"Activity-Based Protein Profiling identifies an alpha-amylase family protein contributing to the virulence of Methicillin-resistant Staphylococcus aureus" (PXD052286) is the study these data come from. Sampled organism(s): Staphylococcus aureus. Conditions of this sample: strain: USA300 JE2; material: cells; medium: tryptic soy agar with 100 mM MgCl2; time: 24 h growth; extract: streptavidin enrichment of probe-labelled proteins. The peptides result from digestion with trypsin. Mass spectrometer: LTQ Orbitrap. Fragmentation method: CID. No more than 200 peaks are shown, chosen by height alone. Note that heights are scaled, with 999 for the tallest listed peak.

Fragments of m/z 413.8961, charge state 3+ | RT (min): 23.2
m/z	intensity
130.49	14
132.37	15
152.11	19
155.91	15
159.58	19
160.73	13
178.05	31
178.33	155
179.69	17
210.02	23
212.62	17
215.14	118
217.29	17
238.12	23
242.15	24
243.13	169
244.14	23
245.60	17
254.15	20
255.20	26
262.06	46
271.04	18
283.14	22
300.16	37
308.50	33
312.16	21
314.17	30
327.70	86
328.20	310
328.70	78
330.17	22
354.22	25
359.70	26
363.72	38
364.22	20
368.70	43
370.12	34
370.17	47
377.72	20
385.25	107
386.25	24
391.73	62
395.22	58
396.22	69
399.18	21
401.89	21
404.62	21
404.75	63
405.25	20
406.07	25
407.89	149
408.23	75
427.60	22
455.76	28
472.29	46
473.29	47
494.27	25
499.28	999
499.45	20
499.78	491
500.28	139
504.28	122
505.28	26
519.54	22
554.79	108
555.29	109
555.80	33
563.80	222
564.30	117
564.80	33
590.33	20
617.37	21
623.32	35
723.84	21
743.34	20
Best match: LESGVHLPPYK - 0.99
Modified residues: none | Formula: C58H90N14O16 | Calculated mass: 1238.6659 Da | Mass error: +0.4 ppm | Cleavages seen: 6 of 10 | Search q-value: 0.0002 | Precursor neutral mass: 1238.666 Da
Marked peaks:
| m/z | ion |
|---|---|
| 215.14 | a2 |
| 243.13 | b2 |
| 244.14 | b2 iso1 |
| 312.16 | b6 2+ |
| 359.70 | b7-H2O 2+ |
| 368.70 | b7 2+ |
| 377.72 | y6 2+ |
| 407.89 | prec-H2O 3+ |
| 408.23 | prec-H2O 3+ iso1 |
| 455.76 | y8 2+ |
| 499.28 | y9 2+ |
| 499.78 | y9 2+ iso1 |
| 500.28 | y9 2+ iso2 |
| 504.28 | y4 |
| 505.28 | y4 iso1 |
| 554.79 | y10-H2O 2+ |
| 555.29 | y10-H2O 2+ iso1 |
| 555.80 | y10-H2O 2+ iso2 |
| 563.80 | y10 2+ |
| 564.30 | y10 2+ iso1 |
| 564.80 | y10 2+ iso2 |
| 617.37 | y5 |
| 623.32 | b6 |